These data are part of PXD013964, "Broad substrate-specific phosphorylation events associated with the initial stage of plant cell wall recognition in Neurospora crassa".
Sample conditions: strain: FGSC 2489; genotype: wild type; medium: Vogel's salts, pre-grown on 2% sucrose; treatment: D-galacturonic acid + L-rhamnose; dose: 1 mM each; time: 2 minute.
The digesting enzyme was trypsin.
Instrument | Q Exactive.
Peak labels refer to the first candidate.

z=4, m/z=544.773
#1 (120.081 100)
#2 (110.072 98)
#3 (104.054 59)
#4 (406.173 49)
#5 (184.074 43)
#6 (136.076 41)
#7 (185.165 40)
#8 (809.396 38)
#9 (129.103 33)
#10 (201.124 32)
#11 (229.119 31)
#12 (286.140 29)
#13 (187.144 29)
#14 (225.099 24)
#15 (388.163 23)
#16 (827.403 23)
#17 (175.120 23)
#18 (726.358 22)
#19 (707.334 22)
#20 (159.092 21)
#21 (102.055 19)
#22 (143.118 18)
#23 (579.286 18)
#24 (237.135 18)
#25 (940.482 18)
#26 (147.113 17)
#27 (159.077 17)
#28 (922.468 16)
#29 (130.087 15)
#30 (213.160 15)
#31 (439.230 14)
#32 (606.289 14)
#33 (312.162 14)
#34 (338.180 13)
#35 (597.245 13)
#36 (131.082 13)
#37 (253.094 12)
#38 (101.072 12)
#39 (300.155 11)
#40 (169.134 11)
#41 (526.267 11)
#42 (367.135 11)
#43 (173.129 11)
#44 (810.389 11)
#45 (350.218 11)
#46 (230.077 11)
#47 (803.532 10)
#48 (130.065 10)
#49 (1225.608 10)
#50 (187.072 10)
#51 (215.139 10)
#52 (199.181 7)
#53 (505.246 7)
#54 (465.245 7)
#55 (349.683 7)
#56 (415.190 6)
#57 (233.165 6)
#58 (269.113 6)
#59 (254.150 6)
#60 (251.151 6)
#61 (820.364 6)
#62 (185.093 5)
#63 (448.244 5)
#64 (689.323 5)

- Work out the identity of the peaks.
  102.055 [E immonium]; 104.054 [M immonium]; 110.072 [H immonium]; 120.081 [F immonium]; 136.076 [Y immonium]; 159.077 [EG-CO internal]; 173.129 [TV-CO internal]; 185.165 [a2]; 187.072 [EG internal]; 187.144 [TI-CO internal]; 201.124 [TV internal]; 213.160 [b2]; 215.139 [TI internal]; 225.099 [HS internal]; 229.119 [VE internal]; 230.077 [DN internal]; 237.135 [VH internal]; 251.151 [IH internal]; 253.094 [HD internal]; 269.113 [y2]; 286.140 [VEG internal]; 300.155 [EGL internal]; 338.180 [TVH internal]; 350.218 [b3]; 367.135 [HDN internal]; 388.163 [y3-H2O]; 406.173 [y3]; 439.230 [TTVH internal]; 465.245 [b4]; 505.246 [y4]; 579.286 [b5]; 606.289 [y5]; 689.323 [y6-H2O]; 707.334 [y6]; 726.358 [b6]; 809.396 [b7-H2O]; 810.389 [b7-NH3]; 820.364 [y7-H2O]; 827.403 [b7]; 922.468 [b8-H2O]; 940.482 [b8]; 1225.608 [b11]

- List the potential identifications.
  VIHDNFTIVEGLMTTVHSY
Assignment confidence: 99%